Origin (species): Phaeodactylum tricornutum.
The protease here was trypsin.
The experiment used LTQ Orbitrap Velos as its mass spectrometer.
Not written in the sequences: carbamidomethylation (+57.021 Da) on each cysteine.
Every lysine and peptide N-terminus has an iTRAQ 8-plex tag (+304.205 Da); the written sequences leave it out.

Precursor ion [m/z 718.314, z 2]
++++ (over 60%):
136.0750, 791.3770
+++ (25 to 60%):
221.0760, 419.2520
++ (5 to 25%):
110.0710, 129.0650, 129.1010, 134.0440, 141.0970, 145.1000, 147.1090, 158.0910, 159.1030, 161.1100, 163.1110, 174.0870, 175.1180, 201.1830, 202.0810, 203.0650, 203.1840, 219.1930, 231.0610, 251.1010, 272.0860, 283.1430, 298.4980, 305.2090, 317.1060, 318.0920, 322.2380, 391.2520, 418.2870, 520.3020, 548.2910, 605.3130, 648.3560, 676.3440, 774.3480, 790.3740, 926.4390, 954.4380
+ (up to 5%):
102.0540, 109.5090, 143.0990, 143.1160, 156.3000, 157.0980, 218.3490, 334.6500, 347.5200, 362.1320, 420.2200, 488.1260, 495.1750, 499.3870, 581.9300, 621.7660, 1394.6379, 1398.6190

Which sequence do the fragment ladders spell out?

Neutral precursor mass: 1434.613 Da, from m/z 718.314 at charge 2+.

b series from the N-terminal end, starting value H+ (1.007):
b1 419.2520: +418.2447 = N with the terminal +304.21
b2 548.2910: +129.0390 = E
b3 605.3130: +57.0220 = G
b4 676.3440: +71.0310 = A
b5 791.3770: +115.0330 = D
b6 954.4380: +163.0610 = Y
End of the b ladder to MH+ - H2O: 463.17 = a gap, not read here

Sequence with mass gaps: NEGADY[gap 463.17].

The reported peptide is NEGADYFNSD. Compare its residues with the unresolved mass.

463.17 = FNSD (calculated 463.170)
Peptide mass: 1434.621 Da (calculated).

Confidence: near certain, 99%
Matched peaks: y1 (134.0440); y2 (221.0760); b1 (419.2520); b2 (548.2910); b3 (605.3130); b4 (676.3440); b5 (791.3770); b6 (954.4380); y2-H2O (203.0650); y3-H2O (317.1060); y3-NH3 (318.0920); b5-NH3 (774.3480); a1 (391.2520); a2 (520.3020); a4 (648.3560); a6 (926.4390); internal GA (129.0650); internal NS-CO (174.0870); internal NS (202.0810); imm(E) (102.0540); imm(Y) (136.0750); intact tag (305.2090)